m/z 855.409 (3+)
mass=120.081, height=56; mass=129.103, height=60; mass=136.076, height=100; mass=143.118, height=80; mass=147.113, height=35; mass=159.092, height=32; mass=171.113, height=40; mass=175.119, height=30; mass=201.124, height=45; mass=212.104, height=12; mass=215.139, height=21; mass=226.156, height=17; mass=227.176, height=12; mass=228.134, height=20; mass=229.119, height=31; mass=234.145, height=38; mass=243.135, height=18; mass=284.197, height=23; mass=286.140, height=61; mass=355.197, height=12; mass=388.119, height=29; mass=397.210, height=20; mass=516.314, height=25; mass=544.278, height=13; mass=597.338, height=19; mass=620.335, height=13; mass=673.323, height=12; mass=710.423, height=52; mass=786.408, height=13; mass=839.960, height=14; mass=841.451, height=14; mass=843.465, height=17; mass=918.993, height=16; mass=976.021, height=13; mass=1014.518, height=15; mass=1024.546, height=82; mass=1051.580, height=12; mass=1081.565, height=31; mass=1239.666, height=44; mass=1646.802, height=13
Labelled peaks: 120.081 immonium F; 129.103 y1-H2O; 136.076 immonium Y; 143.118 a2; 147.113 y1; 171.113 b2; 201.124 internal-EV-CO; 215.139 internal-IE-CO; 226.156 internal-PK; 227.176 internal-LI; 229.119 internal-EV; 234.145 y2; 243.135 internal-IE; 284.197 b3; 355.197 internal-PKE; 397.210 y3; 544.278 y4; 620.335 y10++; 673.323 y5; 786.408 y6; 1014.518 y8; 1239.666 y10; 1646.802 y13
Peptide: GLIEEM(ox)ASAYEDPKEVIEFYSK (0.99)
Mods: oxidation on M6
Calculated mass: 2563.2040 Da
Bonds covered: 11 of 21
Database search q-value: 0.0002
Order not fixed by the main ion series: G1-L2, E4-A9, Y10-D12, P13-K14, E15-V16

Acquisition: Experimental condition: organism: human gut metagenome; material: feces; clinical group: healthy. The digest was prepared with trypsin. Fragmentation by HCD; spectra measured on orbitrap.